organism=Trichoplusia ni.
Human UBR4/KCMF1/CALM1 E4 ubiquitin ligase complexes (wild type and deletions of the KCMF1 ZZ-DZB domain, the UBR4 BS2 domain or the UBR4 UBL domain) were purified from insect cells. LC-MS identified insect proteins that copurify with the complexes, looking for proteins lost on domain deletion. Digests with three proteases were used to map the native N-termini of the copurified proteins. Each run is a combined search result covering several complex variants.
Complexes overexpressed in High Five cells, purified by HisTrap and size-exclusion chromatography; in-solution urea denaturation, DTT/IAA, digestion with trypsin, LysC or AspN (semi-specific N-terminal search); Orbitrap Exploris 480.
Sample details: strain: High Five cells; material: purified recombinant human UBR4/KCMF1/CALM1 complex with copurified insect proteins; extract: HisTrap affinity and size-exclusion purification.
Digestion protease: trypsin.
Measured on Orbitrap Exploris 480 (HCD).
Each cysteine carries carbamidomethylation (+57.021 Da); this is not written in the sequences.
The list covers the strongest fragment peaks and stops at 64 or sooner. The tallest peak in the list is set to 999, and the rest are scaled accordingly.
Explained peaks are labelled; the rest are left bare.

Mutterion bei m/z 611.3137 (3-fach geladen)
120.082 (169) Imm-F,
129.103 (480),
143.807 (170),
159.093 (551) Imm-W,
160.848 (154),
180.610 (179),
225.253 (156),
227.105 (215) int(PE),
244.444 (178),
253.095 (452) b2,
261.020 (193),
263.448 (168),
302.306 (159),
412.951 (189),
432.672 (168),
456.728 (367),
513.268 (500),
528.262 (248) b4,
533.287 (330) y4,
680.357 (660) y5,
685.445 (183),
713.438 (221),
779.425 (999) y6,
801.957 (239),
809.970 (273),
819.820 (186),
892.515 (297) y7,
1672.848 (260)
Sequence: HDFKPEWIVFWTAR 0.90
Chemical formula: C90H122N22O20; Precursor mass error: -0.7 ppm; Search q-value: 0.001; Stretches of unproven order: H1-D2, F3-K4, P5-W7, W11-R14